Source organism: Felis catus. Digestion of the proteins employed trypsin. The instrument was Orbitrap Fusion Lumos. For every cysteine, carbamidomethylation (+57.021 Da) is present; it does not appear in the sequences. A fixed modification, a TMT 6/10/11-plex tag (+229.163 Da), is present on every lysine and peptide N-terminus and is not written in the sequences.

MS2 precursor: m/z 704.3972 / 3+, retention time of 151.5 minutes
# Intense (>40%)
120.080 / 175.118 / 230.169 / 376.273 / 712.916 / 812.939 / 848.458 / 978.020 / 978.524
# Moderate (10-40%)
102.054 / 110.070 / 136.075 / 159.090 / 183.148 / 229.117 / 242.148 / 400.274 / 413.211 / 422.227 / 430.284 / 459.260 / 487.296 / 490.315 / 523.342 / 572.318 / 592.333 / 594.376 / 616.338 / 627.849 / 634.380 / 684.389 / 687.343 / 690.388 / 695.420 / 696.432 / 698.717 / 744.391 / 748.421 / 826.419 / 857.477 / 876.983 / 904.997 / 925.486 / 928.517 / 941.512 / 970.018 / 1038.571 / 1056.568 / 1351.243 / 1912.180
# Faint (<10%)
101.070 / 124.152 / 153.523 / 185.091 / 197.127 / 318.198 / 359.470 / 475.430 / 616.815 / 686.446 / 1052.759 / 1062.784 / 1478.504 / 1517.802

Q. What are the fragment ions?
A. 101.07 = Q immonium, 102.05 = E immonium, 175.12 = y1, 230.17 = intact tag, 242.15 = internal IQ, 422.23 = b5++, 487.30 = y4, 572.32 = b3, 592.33 = b8++, 616.34 = y5, 627.85 = b9++, 684.39 = b10++, 687.34 = b4, 698.72 = prec-NH3+++, 712.92 = y12++, 744.39 = y6, 748.42 = b11++, 812.94 = b12++, 826.42 = b5-NH3, 848.46 = b13++, 857.48 = y7, 876.98 = y15++, 905.00 = b14++, 925.49 = b6-NH3, 928.52 = y8, 1038.57 = b7-NH3, 1056.57 = y9

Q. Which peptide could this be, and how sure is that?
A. ENVDRVIQALQEALQR
Confidence: 0.99

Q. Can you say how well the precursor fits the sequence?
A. Theory gives m/z 704.3972; the error is then 0.0 ppm.

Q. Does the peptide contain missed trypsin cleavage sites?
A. The peptide has 1, after R5.